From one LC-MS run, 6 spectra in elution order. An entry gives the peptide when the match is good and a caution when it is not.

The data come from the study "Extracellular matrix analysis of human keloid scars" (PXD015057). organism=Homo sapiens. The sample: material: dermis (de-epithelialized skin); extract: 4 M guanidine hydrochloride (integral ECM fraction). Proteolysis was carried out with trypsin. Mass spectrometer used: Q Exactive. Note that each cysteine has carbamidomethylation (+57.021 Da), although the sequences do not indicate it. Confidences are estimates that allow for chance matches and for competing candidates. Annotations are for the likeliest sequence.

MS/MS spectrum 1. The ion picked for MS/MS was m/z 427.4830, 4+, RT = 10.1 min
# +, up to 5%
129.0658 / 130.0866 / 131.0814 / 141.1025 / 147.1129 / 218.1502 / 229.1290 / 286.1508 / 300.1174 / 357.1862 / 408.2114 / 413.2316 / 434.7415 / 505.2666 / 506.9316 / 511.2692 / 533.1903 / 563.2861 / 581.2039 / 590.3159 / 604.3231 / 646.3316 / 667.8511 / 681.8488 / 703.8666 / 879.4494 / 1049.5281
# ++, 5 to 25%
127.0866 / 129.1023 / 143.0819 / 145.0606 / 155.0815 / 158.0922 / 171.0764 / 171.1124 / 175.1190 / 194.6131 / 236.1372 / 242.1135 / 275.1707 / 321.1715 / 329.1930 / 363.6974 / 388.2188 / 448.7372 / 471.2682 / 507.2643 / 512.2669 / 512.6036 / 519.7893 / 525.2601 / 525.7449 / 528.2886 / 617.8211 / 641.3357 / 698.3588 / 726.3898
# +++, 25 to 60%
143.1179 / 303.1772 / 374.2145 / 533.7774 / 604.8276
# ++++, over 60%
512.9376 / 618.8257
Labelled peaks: 175.1190 (y1 +R) | 303.1772 (y3 +GA) | 374.2145 (y4 +A) | 471.2682 (y5 +P) | 236.1372 (y5++) | 528.2886 (y6 +G) | 641.3357 (y7 +P(ox)) | 321.1715 (y7++) | 413.2316 (y13+++) | 512.9376 (y16+++ +P(ox)GE) | 171.1124 (b2 +GL) | 590.3159 (b12++) | 618.8257 (b13++ +G) | 158.0922 (y1-NH3) | 229.1290 (y2-NH3) | 286.1508 (y3-NH3) | 357.1862 (y4-NH3) | 703.8666 (y15-NH3++) | 143.1179 (a2) | 127.0866 (internal-GP-CO) | 129.0658 (internal-GA) | 143.0819 (internal-P(ox)G-CO) | 155.0815 (internal-GP) | 171.0764 (internal-P(ox)G) | 242.1135 (internal-GAP(ox)) | 300.1174 (internal-P(ox)GE)
Ranked matches:
#1 GLP(ox)GERGRVGAP(ox)GPAGAR	more likely than not, 65%

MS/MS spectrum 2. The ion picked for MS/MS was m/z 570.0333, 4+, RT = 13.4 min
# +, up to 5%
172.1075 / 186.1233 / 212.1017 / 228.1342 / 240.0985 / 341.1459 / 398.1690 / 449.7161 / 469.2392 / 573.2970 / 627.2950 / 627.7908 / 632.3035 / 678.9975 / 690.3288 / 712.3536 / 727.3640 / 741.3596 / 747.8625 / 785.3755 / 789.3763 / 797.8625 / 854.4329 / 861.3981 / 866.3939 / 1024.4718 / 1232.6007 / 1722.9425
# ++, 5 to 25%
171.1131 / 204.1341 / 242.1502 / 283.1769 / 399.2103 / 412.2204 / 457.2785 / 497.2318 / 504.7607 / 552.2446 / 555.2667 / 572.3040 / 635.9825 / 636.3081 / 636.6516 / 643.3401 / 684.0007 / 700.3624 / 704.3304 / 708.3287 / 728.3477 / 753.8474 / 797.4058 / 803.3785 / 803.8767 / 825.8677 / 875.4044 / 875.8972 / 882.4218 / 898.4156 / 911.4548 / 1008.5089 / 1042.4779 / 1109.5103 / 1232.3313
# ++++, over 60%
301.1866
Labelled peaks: 204.1341 (y2 +GK) | 301.1866 (y3 +P) | 457.2785 (y5 +GV) | 572.3040 (y6 +D) | 643.3401 (y7 +A) | 700.3624 (y8 +G) | 797.4058 (y9 +P) | 399.2103 (y9++) | 854.4329 (y10 +G) | 911.4548 (y11 +G) | 1008.5089 (y12 +P) | 504.7607 (y12++) | 747.8625 (y17++) | 635.9825 (y21+++) | 684.0007 (y23+++ +GS) | 228.1342 (b3 +GGL) | 789.3763 (b18++) | 186.1233 (y2-H2O) | 283.1769 (y3-H2O) | 171.1131 (internal-GL) | 212.1017 (internal-PGG) | 242.1502 (internal-P(ox)K) | 341.1459 (internal-GEPG) | 398.1690 (internal-PGADG) | 412.2204 (internal-P(ox)GP(ox)K) | 469.2392 (internal-P(ox)GP(ox)KG) | 497.2318 (internal-PGADGV)
Ranked matches:
#1 GGLGSP(ox)GP(ox)KGDKGEPGGPGADGVPGK	about even, 60%

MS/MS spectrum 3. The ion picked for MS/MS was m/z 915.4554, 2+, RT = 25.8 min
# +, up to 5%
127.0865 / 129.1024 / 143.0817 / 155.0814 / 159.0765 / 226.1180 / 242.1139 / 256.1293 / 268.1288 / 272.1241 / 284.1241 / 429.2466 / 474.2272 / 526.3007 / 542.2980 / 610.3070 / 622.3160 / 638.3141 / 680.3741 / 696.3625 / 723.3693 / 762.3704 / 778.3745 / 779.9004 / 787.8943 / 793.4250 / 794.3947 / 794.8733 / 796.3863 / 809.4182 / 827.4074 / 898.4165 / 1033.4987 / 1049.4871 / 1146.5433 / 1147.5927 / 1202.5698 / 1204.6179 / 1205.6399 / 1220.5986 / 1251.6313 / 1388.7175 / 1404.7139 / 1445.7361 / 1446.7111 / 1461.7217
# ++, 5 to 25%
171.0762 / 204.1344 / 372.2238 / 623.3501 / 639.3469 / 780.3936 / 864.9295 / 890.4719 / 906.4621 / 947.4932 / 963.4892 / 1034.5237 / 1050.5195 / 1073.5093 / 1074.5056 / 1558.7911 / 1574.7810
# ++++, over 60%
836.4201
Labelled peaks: 204.1344 (y2 +GK) | 372.2238 (y4 +PA) | 429.2466 (y5 +G) | 542.2980 (y6 +P(ox)) | 639.3469 (y7 +P) | 696.3625 (y8 +G) | 809.4182 (y9 +P(ox)) | 906.4621 (y10 +P) | 963.4892 (y11 +G) | 1050.5195 (y12 +S) | 1404.7139 (y16) | 1461.7217 (y17 +G) | 1574.7810 (y18 +P(ox)) | 787.8943 (y18++) | 836.4201 (y19++ +P) | 864.9295 (y20++ +G) | 159.0765 (b2 +TG) | 256.1293 (b3 +P) | 780.3936 (b9) | 129.1024 (y1-H2O) | 622.3160 (y7-NH3) | 1033.4987 (y12-NH3) | 827.4074 (y19-H2O++) | 127.0865 (internal-GP-CO) | 143.0817 (internal-P(ox)G-CO) | 155.0814 (internal-GP) | 171.0762 (internal-P(ox)G) | 226.1180 (internal-GPA) | 242.1139 (internal-GPS) | 268.1288 (internal-GPP(ox))
Ranked matches:
#1 TGPP(ox)GPSGISGPP(ox)GPP(ox)GPAGK	less likely, 30%
#2 TGP(ox)P(ox)GPSGISGPP(ox)GPPGPAGK	less likely, 15%
#3 TGP(ox)P(ox)GPSGISGPPGPP(ox)GPAGK	less likely, 5%
#4 TGPP(ox)GP(ox)SGISGPP(ox)GPPGPAGK	less likely, 5%
The fragments leave the site open.

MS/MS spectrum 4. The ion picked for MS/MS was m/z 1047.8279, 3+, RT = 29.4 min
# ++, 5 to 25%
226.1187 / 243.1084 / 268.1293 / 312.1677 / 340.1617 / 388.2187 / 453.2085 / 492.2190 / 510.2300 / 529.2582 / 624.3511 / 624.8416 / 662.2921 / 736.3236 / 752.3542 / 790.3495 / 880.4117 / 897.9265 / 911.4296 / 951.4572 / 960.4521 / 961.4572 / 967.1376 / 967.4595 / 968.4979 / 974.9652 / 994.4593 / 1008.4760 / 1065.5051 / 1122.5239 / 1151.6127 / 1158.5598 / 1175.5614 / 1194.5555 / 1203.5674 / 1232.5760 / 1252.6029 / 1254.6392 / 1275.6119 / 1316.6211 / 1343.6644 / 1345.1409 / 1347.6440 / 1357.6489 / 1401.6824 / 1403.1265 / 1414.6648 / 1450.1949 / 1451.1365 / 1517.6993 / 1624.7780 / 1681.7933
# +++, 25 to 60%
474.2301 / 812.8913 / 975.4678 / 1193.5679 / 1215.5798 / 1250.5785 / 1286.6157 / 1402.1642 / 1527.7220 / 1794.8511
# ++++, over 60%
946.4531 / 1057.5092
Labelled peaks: 474.2301 (y4) | 662.2921 (y6 +GM) | 790.3495 (y7 +Q) | 960.4521 (y9 +GL) | 1057.5092 (y10 +P) | 529.2582 (y10++) | 1158.5598 (y11 +T) | 1215.5798 (y12 +G) | 1286.6157 (y13 +A) | 1357.6489 (y14 +A) | 1414.6648 (y15 +G) | 1527.7220 (y16 +P(ox)) | 1624.7780 (y17 +P) | 812.8913 (y17++) | 1681.7933 (y18 +G) | 1794.8511 (y19 +P(ox)) | 897.9265 (y19++) | 946.4531 (y20++ +P) | 974.9652 (y21++ +G) | 1316.6211 (y29++) | 1345.1409 (y30++ +G) | 1450.1949 (y32++ +PP(ox)) | 243.1084 (b4) | 340.1617 (b5 +P) | 453.2085 (b6 +P(ox)) | 510.2300 (b7 +G) | 994.4593 (b12) | 1122.5239 (b14 +GA) | 1193.5679 (b15 +A) | 1250.5785 (b16 +G) | 1347.6440 (b17 +P) | 1517.6993 (b19 +P(ox)G) | 1065.5051 (y24-H2O++) | 492.2190 (b7-H2O) | 1232.5760 (b16-H2O) | 312.1677 (a5) | 226.1187 (internal-AGP) | 268.1293 (internal-GPP(ox)) | 975.4678 (y21++ M+1)
Ranked matches:
#1 GGAGPP(ox)GP(ox)EGGKGAAGPP(ox)GPP(ox)GAAGTPGLQGMP(ox)GER	more likely than not, 75%

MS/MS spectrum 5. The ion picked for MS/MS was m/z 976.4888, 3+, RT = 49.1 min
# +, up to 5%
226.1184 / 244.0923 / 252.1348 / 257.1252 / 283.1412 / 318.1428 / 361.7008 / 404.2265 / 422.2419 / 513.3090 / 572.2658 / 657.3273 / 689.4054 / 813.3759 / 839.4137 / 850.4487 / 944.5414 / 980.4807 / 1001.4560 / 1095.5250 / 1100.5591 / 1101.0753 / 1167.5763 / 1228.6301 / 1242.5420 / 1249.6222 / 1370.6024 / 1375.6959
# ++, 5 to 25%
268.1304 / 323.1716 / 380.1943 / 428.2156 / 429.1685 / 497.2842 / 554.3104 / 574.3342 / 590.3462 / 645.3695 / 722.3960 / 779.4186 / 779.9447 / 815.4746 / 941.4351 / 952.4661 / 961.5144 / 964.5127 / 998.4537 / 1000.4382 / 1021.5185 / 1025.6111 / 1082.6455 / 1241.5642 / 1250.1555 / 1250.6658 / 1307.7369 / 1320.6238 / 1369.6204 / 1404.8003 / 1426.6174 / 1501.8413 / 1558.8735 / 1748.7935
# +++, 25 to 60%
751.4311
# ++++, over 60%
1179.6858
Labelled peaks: 404.2265 (y4) | 574.3342 (y6 +GI) | 645.3695 (y7 +A) | 815.4746 (y9 +GI) | 1025.6111 (y11 +PL) | 513.3090 (y11++) | 1082.6455 (y12 +G) | 1179.6858 (y13 +P) | 590.3462 (y13++) | 1307.7369 (y15 +GA) | 1404.8003 (y16 +P) | 1501.8413 (y17 +P) | 751.4311 (y17++) | 1558.8735 (y18 +G) | 779.9447 (y18++) | 964.5127 (y22++) | 1250.1555 (y28++) | 244.0923 (b3 +GDA) | 429.1685 (b5 +GQ) | 1000.4382 (b11) | 1369.6204 (b15) | 1426.6174 (b16 +G) | 1748.7935 (b20) | 226.1184 (internal-PGA) | 252.1348 (internal-GPP) | 257.1252 (internal-AGQ) | 283.1412 (internal-QGP) | 323.1716 (internal-PPGA) | 380.1943 (internal-QGPP) | 422.2419 (internal-PGPLG) | 428.2156 (internal-P(ox)GEK) | 572.2658 (internal-P(ox)GEKGS) | 1250.6658 (y28++ M+1)
Ranked matches:
#1 GDAGQP(ox)GEKGSP(ox)GAQGPPGAPGPLGIAGITGAR	less likely, 35%

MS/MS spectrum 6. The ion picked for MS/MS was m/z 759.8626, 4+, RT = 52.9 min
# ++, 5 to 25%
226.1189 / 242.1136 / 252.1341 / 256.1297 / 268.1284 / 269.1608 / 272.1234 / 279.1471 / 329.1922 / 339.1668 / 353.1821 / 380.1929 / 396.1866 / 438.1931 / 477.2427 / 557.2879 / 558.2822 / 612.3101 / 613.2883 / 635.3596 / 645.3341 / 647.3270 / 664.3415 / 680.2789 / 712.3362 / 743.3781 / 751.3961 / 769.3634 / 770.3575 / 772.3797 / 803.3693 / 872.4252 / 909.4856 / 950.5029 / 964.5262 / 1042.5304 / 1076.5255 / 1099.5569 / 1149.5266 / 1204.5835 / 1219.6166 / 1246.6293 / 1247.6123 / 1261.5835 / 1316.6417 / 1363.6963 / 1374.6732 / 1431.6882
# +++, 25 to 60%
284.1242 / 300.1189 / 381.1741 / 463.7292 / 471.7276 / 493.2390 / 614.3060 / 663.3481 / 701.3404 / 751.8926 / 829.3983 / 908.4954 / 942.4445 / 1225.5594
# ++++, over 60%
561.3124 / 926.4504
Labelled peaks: 329.1922 (y3 +GPR) | 557.2879 (y5 +PM) | 279.1471 (y5++) | 614.3060 (y6 +G) | 701.3404 (y7 +S) | 772.3797 (y8 +A) | 829.3983 (y9 +G) | 926.4504 (y10 +P) | 463.7292 (y10++) | 1225.5594 (y13 +P(ox)GE) | 613.2883 (y13++) | 803.3693 (y17++) | 663.3481 (b8) | 1042.5304 (b12) | 1099.5569 (b13 +G) | 1246.6293 (b14 +F) | 1374.6732 (b15 +Q) | 1431.6882 (b16 +G) | 645.3341 (b8-H2O) | 226.1189 (internal-PGA) | 242.1136 (internal-SGP) | 252.1341 (internal-GPP) | 268.1284 (internal-P(ox)GP) | 284.1242 (internal-PGE) | 300.1189 (internal-GEP(ox)) | 380.1929 (internal-PGPQ) | 381.1741 (internal-PPGE) | 477.2427 (internal-PPGAPG) | 493.2390 (internal-P(ox)GPPGA)
Ranked matches:
#1 GLP(ox)GPPGAPGPQGFQGPPGEP(ox)GEPGASGPMGPR	less likely, 10%
#2 GLPGPP(ox)GAPGPQGFQGPPGEP(ox)GEPGASGPMGPR	less likely, 10%
#3 GLP(ox)GPPGAPGPQGFQGPPGEPGEP(ox)GASGPMGPR	less likely, 5%
#4 GLPGPP(ox)GAPGPQGFQGPPGEPGEP(ox)GASGPMGPR	less likely, 5%
The fragments leave the site open.